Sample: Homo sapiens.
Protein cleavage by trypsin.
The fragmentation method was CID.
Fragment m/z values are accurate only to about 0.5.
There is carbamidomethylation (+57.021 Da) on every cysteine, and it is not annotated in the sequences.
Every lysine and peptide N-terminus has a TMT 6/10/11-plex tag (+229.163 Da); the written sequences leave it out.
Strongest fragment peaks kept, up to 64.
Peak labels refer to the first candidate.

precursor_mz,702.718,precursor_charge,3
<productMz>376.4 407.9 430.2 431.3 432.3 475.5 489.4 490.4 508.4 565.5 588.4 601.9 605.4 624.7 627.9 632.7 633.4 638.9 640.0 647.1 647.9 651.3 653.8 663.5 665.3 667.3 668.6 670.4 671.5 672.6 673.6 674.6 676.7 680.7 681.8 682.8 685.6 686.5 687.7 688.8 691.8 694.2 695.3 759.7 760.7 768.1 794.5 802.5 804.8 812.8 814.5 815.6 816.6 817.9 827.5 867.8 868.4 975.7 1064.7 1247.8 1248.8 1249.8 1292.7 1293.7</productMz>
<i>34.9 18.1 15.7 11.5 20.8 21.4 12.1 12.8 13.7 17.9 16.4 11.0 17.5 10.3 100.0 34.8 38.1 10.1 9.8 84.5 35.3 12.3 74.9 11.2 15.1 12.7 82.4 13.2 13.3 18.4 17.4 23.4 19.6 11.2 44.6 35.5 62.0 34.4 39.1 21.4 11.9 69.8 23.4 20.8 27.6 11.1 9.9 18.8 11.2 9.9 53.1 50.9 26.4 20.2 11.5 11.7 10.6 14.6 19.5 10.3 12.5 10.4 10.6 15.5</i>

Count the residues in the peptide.
A total of 15 residues.

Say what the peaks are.
y1 at 376.4, y2 at 475.5, y3 at 588.4, y5 at 814.5, y5++ at 407.9, y6++ at 489.4, y12++ at 768.1, b7++ at 508.4, b9++ at 565.5, b10 at 1292.7, b10++ at 647.1, b6-H2O at 868.4

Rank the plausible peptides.
  RGEAGWEGGYPEIVK (prob. 99%)

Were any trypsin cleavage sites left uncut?
missed=1; after R1.

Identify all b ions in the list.
b7, b9 and b10.

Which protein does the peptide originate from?
RNA cytosine C(5)-methyltransferase NSUN2 (NSUN2, Q08J23), residues 29 to 43.

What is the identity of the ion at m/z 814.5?
The ion observed at m/z 814.5 is y5. It represents the last 5 residues (PEIVK), charge 1+.